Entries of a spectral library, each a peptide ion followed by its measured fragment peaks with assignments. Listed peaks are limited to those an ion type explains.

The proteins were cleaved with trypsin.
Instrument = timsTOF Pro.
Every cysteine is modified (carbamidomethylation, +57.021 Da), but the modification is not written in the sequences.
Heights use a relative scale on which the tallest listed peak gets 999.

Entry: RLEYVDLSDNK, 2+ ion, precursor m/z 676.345
261.153 → 18 <y2>
376.184 → 21 <y3>
399.234 → 14 <b3>
463.213 → 25 <y4>
562.295 → 38 <b4>
576.294 → 48 <y5>
633.368 → 37 <a5>
661.365 → 74 <b5>
667.336 → 15 <precursor-H2O 2+>
667.832 → 40 <precursor-NH3 2+>
668.333 → 47 <precursor-NH3 2+ 13C>
691.320 → 19 <y6>
759.363 → 19 <b6-NH3>
776.390 → 221 <b6>
889.475 → 79 <b7>
948.511 → 20 <a8>
958.494 → 16 <b8-H2O>
976.504 → 64 <b8>
1091.533 → 125 <b9>
1188.549 → 13 <b10-NH3>
1205.573 → 42 <b10>
1351.680 → 999 <precursor>
ID confidence: 99%

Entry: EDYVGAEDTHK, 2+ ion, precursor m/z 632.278
245.078 → 41 <b2>
385.216 → 72 <y3>
408.140 → 184 <b3>
428.718 → 17 <y8 2+>
479.211 → 37 <a4>
500.240 → 37 <y4>
507.200 → 91 <b4>
510.237 → 18 <y9 2+>
567.755 → 35 <y10 2+>
611.273 → 34 <y5-H2O>
623.768 → 84 <precursor-NH3 2+>
629.285 → 90 <y5>
635.269 → 34 <b6>
700.330 → 65 <y6>
739.339 → 61 <y7-H2O>
746.297 → 16 <b7-H2O>
757.346 → 917 <y7>
838.400 → 59 <y8-H2O>
856.416 → 327 <y8>
1019.479 → 47 <y9>
1263.544 → 999 <precursor>
ID confidence: 99%

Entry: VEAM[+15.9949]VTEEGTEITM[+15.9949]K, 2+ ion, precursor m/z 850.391
300.153 → 54 <b3>
348.120 → 57 <int EAM[+15.9949]>
395.194 → 180 <y3>
447.187 → 198 <b4>
508.277 → 58 <y4>
518.262 → 154 <a5>
546.255 → 194 <b5>
629.294 → 79 <b6-H2O>
637.319 → 56 <y5>
647.307 → 102 <b6>
720.364 → 999 <y6-H2O>
727.321 → 49 <y13-H2O 2+>
731.389 → 51 <y7-CH4SO>
736.333 → 97 <y13 2+>
736.835 → 138 <y13 2+ 13C>
738.367 → 98 <y6>
776.344 → 92 <b7>
795.389 → 221 <y7>
860.430 → 63 <y8-CH4SO>
924.428 → 270 <y8>
1053.474 → 440 <y9>
1090.522 → 88 <y10-CH4SO>
1136.509 → 62 <y10-H2O>
1154.521 → 579 <y10>
1253.586 → 189 <y11>
1400.623 → 93 <y12>
1699.767 → 636 <precursor>
ID confidence: 99%

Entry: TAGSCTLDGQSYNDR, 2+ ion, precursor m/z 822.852
404.188 → 19 <y3>
459.160 → 17 <b5-H2O>
560.205 → 11 <b6-H2O>
567.249 → 30 <y4>
654.282 → 75 <y5>
664.785 → 12 <y11 2+>
665.284 → 15 <y11 2+ 13C>
673.304 → 24 <b7-H2O>
806.335 → 77 <b8>
839.369 → 92 <y7>
954.392 → 127 <y8>
974.391 → 13 <b10-NH3>
991.423 → 12 <b10>
1067.474 → 53 <y9>
1168.524 → 42 <y10>
1328.544 → 20 <y11>
1415.589 → 46 <y12>
1454.603 → 26 <y13-H2O>
1472.608 → 52 <y13>
1644.694 → 999 <precursor>
ID confidence: 99%